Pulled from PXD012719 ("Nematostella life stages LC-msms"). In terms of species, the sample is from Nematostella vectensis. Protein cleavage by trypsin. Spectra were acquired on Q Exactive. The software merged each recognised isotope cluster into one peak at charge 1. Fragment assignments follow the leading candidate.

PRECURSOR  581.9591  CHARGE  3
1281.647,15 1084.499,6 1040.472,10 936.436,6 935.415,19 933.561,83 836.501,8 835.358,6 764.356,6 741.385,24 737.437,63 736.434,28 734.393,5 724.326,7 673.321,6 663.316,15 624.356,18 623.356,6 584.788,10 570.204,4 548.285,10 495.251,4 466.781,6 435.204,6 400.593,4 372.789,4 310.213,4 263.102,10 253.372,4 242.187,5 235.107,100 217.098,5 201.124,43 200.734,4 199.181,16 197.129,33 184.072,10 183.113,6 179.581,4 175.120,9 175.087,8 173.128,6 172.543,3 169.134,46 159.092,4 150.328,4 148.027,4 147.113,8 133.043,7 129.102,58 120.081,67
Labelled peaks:
y1 +K 147.11
y3 +C[+57.0215]Q 435.20
y4 +I 548.29
y5 +D 663.32
y6 +T 764.36
y8 +EF 1040.47
y9^2 +K 584.79
y10 +L 1281.65
y12^2 +SI 741.39
b2 +DF 263.10
y1-H2O 129.10
a2 235.11
Imm-F 120.08
Imm-C(cam) 133.04
Putative peptide: DFSILKEFTDIC[+57.0215]QK
ID confidence: 0.99
Modifications: carbamidomethylation on C12 | Molecular formula: C78H122N18O25S | Calculated mass: 1742.8549 Da | Precursor mass error: +0.3 ppm | Intensity explained: 41% | Bond coverage: 9 of 13 | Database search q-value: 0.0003 | Source protein: Serpin domain-containing protein (NEMVEDRAFT_v1g122048, A7SKW7) | Organism: Nematostella vectensis | Order taken from the database: D1-F2, S3-I4, E7-F8, C12-Q13